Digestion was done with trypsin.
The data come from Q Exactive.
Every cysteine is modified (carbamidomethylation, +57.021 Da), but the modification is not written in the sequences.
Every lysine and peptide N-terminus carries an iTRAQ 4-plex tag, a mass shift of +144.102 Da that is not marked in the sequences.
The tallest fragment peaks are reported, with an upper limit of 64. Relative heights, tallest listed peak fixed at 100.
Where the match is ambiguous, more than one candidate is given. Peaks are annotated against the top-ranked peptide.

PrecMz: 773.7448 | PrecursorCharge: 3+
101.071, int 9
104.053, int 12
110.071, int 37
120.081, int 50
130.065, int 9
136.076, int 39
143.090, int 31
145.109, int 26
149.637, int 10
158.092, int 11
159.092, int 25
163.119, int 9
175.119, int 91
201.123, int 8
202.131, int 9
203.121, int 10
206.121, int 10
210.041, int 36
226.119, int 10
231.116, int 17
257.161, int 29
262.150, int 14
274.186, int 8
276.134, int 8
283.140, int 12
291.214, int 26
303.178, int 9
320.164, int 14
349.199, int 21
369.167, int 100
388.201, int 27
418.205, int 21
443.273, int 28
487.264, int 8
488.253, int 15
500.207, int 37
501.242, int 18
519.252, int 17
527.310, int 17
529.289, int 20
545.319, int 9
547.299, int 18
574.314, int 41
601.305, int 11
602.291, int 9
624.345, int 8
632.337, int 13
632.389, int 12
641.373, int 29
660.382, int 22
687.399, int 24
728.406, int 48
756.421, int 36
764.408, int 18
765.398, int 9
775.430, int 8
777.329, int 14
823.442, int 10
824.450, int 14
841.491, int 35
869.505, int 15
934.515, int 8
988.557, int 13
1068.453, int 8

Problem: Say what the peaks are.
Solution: 101.071 (immonium Q), 104.053 (immonium M), 120.081 (immonium F), 145.109 (tag ion), 158.092 (y1-NH3), 175.119 (y1), 303.178 (y2), 443.273 (b3), 529.289 (y9-H2O²⁺), 574.314 (b4), 624.345 (y5-NH3), 641.373 (y5), 687.399 (b5), 728.406 (y6), 756.421 (b6-H2O), 841.491 (y7), 869.505 (b7-H2O), 988.557 (y8)

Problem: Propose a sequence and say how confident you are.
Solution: IGQMLSIQDNSFISPQLQR
ID confidence: very strong

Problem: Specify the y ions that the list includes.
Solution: y1, y2, y5, y6, y7 and y8.

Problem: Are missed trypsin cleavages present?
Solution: None present.

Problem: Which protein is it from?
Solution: Atypical kinase COQ8B, mitochondrial (Coq8b, Q566J8), residues 157 to 175.

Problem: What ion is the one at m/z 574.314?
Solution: Peak at m/z 574.314, assigned b4: the first 4 residues (IGQM), charge 1+.